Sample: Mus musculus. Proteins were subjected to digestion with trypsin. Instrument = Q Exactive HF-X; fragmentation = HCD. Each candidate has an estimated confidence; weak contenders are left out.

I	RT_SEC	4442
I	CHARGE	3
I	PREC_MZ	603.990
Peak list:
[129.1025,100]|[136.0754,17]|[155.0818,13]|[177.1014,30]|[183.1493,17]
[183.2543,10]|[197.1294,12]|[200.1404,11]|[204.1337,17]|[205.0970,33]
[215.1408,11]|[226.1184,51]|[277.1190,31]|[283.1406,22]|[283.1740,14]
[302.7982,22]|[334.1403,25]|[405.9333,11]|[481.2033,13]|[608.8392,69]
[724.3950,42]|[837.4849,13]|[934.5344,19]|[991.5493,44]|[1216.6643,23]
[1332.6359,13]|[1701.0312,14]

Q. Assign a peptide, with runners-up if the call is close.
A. FGFELPQGPLGTSFKGK (high)

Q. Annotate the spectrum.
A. y2 204.1337, y7 724.3950, y8 837.4849, y9 934.5344, y10 991.5493, y12 1216.6643, y12++ 608.8392, b2 205.0970, b4 481.2033, y1-H2O 129.1025, a2 177.1014, internal-GP 155.0818, internal-PQ 226.1184, internal-FE 277.1190, internal-PQG 283.1406, internal-GFE 334.1403

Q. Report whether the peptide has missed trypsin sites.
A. It contains 1, located after K15.

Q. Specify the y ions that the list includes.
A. y2, y7, y8, y9, y10 and y12.